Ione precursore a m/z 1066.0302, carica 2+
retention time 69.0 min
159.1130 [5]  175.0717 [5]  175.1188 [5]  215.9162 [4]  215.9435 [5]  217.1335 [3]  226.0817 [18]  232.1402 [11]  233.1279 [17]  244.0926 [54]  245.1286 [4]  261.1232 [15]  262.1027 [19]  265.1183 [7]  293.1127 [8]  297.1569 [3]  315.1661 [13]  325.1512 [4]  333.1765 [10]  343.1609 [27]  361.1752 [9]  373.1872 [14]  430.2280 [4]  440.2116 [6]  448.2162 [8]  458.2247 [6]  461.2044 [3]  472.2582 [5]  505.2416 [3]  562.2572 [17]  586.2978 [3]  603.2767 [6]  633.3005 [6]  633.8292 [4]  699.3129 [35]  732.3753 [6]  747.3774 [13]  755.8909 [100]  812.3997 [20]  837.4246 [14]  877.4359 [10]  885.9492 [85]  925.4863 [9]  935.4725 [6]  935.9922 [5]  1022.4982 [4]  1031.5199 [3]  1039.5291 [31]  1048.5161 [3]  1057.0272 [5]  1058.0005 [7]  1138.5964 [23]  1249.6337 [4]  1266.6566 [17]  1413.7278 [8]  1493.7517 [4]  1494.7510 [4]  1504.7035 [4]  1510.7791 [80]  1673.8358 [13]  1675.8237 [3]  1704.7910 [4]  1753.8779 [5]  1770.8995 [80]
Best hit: SSSVPYPFQVNLLHNSEGR
Confidence: very strong, 99%
Other contenders: none in contention
Modified residues: none; Chemical formula: C94H143N27O30; Monoisotopic mass: 2130.0494 Da; Share of listed intensity explained: 89%; Bond coverage: 17 of 18; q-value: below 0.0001; Protein's organism: Mus musculus; Residues whose order the peaks leave open: none
Explained peaks: 175.0717 -> b2, 175.1188 -> y1, 217.1335 -> int. PF-CO, 232.1402 -> y2, 233.1279 -> int. PY-CO, 244.0926 -> b3-H2O, 245.1286 -> int. PF, 261.1232 -> int. PY, 262.1027 -> b3, 333.1765 -> a4, 343.1609 -> b4-H2O, 361.1752 -> b4, 373.1872 -> int. PFQ, 430.2280 -> a5, 440.2116 -> b5-H2O, 448.2162 -> y4, 458.2247 -> b5, 472.2582 -> int. PFQV, 505.2416 -> int. PYPF, 562.2572 -> y5, 586.2978 -> int. PFQVN, 603.2767 -> b6-H2O, 633.3005 -> int. PYPFQ, 633.8292 -> y11^2, 699.3129 -> y6, 732.3753 -> int. PYPFQV, 747.3774 -> y13-NH3^2, 755.8909 -> y13^2, 812.3997 -> y7, 837.4246 -> y14^2, 877.4359 -> b16-NH3^2, 885.9492 -> b16^2, 925.4863 -> y8, 935.4725 -> y16^2, 1039.5291 -> y9, 1057.0272 -> precursor-H2O^2, 1138.5964 -> y10, 1249.6337 -> y11-NH3, 1266.6566 -> y11, 1413.7278 -> y12, 1493.7517 -> y13-NH3, 1494.7510 -> y13-NH3 13C, 1510.7791 -> y13, 1673.8358 -> y14, 1770.8995 -> b16

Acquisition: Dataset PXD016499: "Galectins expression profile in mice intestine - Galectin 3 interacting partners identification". Source species: Mus musculus. Conditions of this sample: strain: C57BL/6; material: jejunum enterocytes. Cleaved with trypsin. The experiment used HCD for fragmentation.